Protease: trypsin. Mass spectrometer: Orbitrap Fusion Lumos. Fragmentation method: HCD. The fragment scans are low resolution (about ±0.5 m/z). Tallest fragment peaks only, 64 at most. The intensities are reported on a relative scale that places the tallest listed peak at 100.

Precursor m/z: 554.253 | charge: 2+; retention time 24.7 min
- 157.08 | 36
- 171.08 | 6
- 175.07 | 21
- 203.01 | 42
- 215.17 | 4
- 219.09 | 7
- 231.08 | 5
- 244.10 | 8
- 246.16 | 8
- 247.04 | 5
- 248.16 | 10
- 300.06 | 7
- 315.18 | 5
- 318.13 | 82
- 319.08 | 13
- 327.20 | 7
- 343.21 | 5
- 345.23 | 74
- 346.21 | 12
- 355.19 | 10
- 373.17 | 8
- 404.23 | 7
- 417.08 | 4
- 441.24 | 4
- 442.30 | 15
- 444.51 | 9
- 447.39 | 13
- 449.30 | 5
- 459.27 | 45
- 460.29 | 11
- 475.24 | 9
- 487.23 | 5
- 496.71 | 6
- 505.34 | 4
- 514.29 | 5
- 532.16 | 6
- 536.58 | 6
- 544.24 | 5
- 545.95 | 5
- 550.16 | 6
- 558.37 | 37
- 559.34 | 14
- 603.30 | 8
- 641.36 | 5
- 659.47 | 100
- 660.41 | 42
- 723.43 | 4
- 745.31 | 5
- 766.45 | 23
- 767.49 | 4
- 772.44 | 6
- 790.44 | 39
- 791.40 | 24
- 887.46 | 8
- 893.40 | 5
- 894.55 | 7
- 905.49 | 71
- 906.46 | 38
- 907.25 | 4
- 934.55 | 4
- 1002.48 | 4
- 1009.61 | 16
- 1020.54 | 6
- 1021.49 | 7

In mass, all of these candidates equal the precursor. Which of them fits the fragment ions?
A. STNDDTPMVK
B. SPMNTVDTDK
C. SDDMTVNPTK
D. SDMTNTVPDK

Choose C, SDDMTVNPTK. Looking at matched b and y ions, we get 4 for A, 2 for B, 12 for C and 4 for D.

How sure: almost certain
Assigned peaks: 175.07 is a2; 203.01 is b2; 231.08 is y2-NH3; 248.16 is y2; 300.06 is b3-H2O; 318.13 is b3; 327.20 is y3-H2O; 345.23 is y3; 441.24 is y4-H2O; 442.30 is y4-NH3; 449.30 is b4; 459.27 is y4; 460.29 is y4 isotope; 532.16 is b5-H2O; 550.16 is b5; 558.37 is y5; 559.34 is y5 isotope; 641.36 is y6-H2O; 659.47 is y6; 660.41 is y6 isotope; 745.31 is b7-H2O; 772.44 is y7-H2O; 790.44 is y7; 791.40 is y7 isotope; 887.46 is y8-H2O; 905.49 is y8; 906.46 is y8 isotope; 1002.48 is y9-H2O; 1020.54 is y9